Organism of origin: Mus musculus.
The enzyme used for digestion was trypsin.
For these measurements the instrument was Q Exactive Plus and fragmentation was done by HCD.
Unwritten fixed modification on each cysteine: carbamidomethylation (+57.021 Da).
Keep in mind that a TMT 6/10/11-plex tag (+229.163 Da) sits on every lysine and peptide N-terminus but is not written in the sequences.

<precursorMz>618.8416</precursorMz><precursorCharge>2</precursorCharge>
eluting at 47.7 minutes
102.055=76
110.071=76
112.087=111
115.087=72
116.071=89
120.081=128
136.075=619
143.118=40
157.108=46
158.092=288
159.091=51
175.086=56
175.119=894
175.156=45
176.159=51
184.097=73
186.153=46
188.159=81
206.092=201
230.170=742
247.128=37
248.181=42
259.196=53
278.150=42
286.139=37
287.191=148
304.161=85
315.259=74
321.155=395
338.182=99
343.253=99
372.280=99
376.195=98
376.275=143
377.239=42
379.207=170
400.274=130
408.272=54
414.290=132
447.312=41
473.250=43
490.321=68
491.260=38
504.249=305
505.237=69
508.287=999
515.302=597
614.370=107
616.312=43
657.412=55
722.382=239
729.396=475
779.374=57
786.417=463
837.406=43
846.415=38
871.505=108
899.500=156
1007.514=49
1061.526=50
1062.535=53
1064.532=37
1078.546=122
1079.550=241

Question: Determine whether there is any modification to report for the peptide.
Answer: None to report.

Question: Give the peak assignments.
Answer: 175.12 [y1 +R], 338.18 [y2 +Y], 508.29 [y4 +GI], 722.38 [y6 +VD], 837.41 [y7 +D], 287.19 [b1 +G], 400.27 [b2 +L], 515.30 [b3 +D], 614.37 [b4 +V], 729.40 [b5 +D], 786.42 [b6 +G], 899.50 [b7 +I], 157.11 [y1-H2O], 158.09 [y1-NH3], 321.16 [y2-NH3], 491.26 [y4-NH3], 259.20 [a1], 372.28 [a2], 871.51 [a7], 286.14 [int(DGI)], 112.09 [immonium R-NH3], 136.08 [immonium Y], 230.17 [cleaved tag]

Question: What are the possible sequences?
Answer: GLDVDGIYR
Chance of being right: 99%